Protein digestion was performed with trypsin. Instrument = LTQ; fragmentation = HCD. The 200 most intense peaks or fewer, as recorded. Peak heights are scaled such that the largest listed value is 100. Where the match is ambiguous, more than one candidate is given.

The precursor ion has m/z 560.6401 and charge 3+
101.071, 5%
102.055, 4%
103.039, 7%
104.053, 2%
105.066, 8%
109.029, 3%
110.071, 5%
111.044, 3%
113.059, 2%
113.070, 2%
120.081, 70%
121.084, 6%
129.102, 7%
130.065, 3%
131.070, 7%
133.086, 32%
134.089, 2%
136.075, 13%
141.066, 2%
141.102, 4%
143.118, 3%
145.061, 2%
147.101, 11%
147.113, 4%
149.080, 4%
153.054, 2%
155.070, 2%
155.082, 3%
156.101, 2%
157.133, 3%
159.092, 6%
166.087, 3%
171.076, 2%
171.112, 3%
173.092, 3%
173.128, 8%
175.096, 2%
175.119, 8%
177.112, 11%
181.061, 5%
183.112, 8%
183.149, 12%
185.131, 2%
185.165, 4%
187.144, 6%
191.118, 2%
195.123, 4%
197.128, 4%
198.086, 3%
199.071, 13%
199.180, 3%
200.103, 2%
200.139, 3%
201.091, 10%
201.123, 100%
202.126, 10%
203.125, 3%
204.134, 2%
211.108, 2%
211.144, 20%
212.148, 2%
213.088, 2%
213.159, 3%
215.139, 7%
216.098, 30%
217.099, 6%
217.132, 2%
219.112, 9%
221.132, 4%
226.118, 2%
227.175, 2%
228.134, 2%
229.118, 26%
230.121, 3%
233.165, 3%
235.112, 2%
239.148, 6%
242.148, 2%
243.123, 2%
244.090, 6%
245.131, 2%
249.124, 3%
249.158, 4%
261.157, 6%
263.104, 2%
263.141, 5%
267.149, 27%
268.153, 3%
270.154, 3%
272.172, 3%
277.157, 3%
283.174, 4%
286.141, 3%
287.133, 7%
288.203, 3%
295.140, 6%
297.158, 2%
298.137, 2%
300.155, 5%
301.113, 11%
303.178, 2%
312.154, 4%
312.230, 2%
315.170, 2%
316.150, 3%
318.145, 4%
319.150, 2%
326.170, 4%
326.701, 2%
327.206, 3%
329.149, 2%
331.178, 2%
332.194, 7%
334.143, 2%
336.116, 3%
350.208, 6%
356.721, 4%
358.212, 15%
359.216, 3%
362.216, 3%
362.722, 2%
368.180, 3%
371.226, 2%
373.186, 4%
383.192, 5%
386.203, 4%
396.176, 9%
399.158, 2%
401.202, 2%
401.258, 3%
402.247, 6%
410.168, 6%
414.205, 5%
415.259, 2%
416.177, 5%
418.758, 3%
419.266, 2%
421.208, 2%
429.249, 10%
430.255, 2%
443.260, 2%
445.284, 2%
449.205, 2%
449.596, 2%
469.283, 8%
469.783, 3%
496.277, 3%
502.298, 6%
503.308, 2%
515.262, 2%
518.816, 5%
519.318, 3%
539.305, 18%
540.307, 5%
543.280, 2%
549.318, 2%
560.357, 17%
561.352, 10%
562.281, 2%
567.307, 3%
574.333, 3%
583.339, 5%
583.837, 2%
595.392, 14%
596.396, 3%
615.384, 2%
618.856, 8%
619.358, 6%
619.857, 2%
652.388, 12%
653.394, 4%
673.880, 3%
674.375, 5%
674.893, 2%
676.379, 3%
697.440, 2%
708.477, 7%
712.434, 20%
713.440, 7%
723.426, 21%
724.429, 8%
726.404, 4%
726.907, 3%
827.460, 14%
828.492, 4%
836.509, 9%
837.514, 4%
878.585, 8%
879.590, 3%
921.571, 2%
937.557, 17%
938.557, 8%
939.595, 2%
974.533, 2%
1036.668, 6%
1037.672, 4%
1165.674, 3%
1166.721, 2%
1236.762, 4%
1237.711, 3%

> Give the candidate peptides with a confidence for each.
DLSQAEVTLAIHNLR (99%)

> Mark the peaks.
y1	175.12
y2	288.20
y3	402.25
y4	539.31
y4²⁺	270.15
y5	652.39
y5²⁺	326.70
y6	723.43
y6²⁺	362.22
y7	836.51
y7²⁺	418.76
y8	937.56
y8²⁺	469.28
y9²⁺	518.82
y10	1165.67
y10²⁺	583.34
y11²⁺	618.86
y13²⁺	726.40
b2	229.12
b3	316.15
y10-H2O²⁺	574.33
y12-H2O²⁺	673.88
y12-NH3²⁺	674.38
b2-H2O	211.11
b3-H2O	298.14
a2	201.12
int. SQA	287.13
int. AEV	300.16
int. AEVT	401.20
int. SQAE	416.18
Imm-Q	101.07
Imm-E	102.06
Imm-H	110.07
a2 isotope	202.13
b2 isotope	230.12
y8²⁺ isotope	469.78
y9²⁺ isotope	519.32
y4 isotope	540.31
y10²⁺ isotope	583.84
y11²⁺ isotope	619.36
y11²⁺ 2nd isotope	619.86
y5 isotope	653.39
y6 isotope	724.43
y13²⁺ isotope	726.91
y7 isotope	837.51
y8 isotope	938.56

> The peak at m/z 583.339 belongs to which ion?
The peak at m/z 583.339 comes from y10²⁺, that is, the last 10 residues (EVTLAIHNLR), charge 2+.

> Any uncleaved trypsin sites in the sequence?
No.

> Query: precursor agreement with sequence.
That is an error of -1.0 ppm, since the calculated m/z is 560.6407.

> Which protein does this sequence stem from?
Pentatricopeptide repeat-containing protein At3g15590, mitochondrial (At3g15590, Q9LRP6), residues 170 to 184 (not unique: other genes encoding it, 4).